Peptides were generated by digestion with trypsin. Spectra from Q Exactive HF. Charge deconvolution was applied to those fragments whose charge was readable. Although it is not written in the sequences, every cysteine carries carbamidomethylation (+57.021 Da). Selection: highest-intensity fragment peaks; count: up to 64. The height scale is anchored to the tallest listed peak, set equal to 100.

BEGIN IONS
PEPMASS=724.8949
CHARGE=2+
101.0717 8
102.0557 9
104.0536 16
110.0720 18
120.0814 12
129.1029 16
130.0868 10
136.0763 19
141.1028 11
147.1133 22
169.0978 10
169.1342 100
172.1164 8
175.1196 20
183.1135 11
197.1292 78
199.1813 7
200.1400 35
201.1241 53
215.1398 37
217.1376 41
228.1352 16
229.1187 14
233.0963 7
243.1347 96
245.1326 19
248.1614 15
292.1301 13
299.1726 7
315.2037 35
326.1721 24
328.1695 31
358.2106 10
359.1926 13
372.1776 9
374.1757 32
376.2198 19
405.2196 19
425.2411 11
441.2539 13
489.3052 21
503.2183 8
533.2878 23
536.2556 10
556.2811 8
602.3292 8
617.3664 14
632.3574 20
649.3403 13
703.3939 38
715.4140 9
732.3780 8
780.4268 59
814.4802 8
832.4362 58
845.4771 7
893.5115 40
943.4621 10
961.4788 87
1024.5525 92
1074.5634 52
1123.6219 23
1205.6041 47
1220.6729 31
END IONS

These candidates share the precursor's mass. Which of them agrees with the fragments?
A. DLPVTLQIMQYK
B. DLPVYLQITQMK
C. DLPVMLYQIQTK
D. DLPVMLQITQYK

C fits best. Number of matched b and y ions: 7 for A, 7 for B, 15 for C and 10 for D.

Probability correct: 99%
Fragment ions: 101.07 imm(Q); 104.05 imm(M); 129.10 y1-H2O+; 130.09 y1-NH3+; 136.08 imm(Y); 147.11 y1+; 201.12 a2+; 229.12 b2+; 248.16 y2+; 326.17 b3+; 328.17 int PVM; 358.21 y3-H2O+; 359.19 y3-NH3+; 376.22 y3+; 425.24 b4+; 441.25 int LPVM; 489.31 y4+; 536.26 int MLYQ; 556.28 b5+; 602.33 y10-NH3++; 617.37 y5+; 732.38 int PVMLYQ; 780.43 y6+; 832.44 b7+; 893.51 y7+; 943.46 b8-NH3+; 1024.55 y8+; 1123.62 y9+; 1220.67 y10+